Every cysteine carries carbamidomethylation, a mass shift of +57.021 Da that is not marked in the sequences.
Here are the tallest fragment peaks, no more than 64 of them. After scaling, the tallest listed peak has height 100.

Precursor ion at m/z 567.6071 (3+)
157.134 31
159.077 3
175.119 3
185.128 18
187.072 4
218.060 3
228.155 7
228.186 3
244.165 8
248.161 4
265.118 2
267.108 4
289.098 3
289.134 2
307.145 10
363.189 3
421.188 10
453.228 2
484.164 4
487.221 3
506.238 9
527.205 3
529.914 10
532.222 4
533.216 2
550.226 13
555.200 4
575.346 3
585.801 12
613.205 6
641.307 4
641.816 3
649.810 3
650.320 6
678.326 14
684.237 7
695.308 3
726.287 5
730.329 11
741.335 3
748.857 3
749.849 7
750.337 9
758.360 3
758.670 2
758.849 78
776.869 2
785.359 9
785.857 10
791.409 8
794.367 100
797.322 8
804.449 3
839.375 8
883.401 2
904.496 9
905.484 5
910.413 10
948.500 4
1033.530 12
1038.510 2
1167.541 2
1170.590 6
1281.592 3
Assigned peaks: 307.145 is y2 | 421.188 is y3 | 550.226 is y4 | 678.326 is y5 | 791.409 is y6 | 904.496 is y7 | 1033.530 is y8 | 1170.590 is y9 | 585.801 is y9^2 | 650.320 is y10^2 | 730.329 is y11^2 | 758.849 is y12^2 | 506.238 is y12^3 | 794.367 is y13^2 | 529.914 is y13^3 | 185.128 is b2 | 797.322 is b7 | 910.413 is b8 | 289.134 is y2-18 | 532.222 is y4-18 | 267.108 is y4-17^2 | 641.307 is y10-18^2 | 641.816 is y10-17^2 | 749.849 is y12-18^2 | 750.337 is y12-17^2 | 785.359 is y13-18^2 | 785.857 is y13-17^2 | 157.134 is a2 | 218.060 is GC internal | 289.098 is AGC internal | 484.164 is GCEH internal
Sequence: IAGCEHELLKENCK - 0.99
Modified residues: only the fixed ones; Precursor mass error: -1.6 ppm; Share of listed intensity explained: 79%; Bond coverage: 12 of 13; Measured neutral mass: 1699.799 Da; Order taken from the database: C13-K14

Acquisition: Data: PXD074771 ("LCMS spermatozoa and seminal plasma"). Sample source (organism): Equus caballus. Conditions of this sample: material: spermatozoa (semen pellet). Enzymatic digestion was performed using trypsin. The instrument in this experiment was Q Exactive HF; ions were fragmented by HCD.